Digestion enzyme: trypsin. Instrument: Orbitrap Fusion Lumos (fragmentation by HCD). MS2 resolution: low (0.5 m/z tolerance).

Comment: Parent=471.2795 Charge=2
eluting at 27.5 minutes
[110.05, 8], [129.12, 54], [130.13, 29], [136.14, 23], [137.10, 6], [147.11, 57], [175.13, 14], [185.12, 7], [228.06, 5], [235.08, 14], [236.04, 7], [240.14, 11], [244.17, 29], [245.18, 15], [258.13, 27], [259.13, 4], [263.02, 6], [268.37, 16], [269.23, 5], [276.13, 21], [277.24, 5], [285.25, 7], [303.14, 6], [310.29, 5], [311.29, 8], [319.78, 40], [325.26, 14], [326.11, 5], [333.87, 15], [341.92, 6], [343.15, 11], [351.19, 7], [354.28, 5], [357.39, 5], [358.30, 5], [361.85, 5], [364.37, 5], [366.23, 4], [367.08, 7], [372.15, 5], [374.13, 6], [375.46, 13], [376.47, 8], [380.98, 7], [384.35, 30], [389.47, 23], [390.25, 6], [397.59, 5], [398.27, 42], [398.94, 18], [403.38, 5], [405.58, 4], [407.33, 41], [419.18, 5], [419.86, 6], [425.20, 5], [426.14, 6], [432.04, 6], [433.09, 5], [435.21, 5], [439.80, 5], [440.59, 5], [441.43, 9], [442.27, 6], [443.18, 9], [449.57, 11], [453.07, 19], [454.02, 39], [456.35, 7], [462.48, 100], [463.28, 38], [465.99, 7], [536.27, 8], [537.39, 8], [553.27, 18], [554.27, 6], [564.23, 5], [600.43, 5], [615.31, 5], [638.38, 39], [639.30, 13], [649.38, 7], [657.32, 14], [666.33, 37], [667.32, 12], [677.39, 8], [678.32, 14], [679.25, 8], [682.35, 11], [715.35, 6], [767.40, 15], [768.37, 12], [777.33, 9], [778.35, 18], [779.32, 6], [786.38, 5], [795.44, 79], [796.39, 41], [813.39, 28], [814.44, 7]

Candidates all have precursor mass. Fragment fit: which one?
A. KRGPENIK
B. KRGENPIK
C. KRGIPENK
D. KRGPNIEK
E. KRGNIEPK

Best fit: D
Matches among the b and y ions: 11 for A, 12 for B, 12 for C, 15 for D and 11 for E.

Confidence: 99%
Labelled peaks: y1-18 = 129.12, y1 = 147.11, y2-18 = 258.13, y2 = 276.13, b2 = 285.25, b3-17 = 325.26, b6(2+) = 333.87, y3-17 = 372.15, b7(2+) or y7-18(2+) = 398.27, y7(2+) = 407.33, prec-18(2+) = 462.48, b5-17 = 536.27, b5 = 553.27, b5 M+1 = 554.27, b6-17 = 649.38, y6 = 657.32, b6 = 666.33, b6 M+1 = 667.32, a7 = 767.40, b7-18 = 777.33, b7-17 = 778.35, b7-17 M+1 = 779.32, b7 = 795.44, b7 M+1 = 796.39, y7 = 813.39, y7 M+1 = 814.44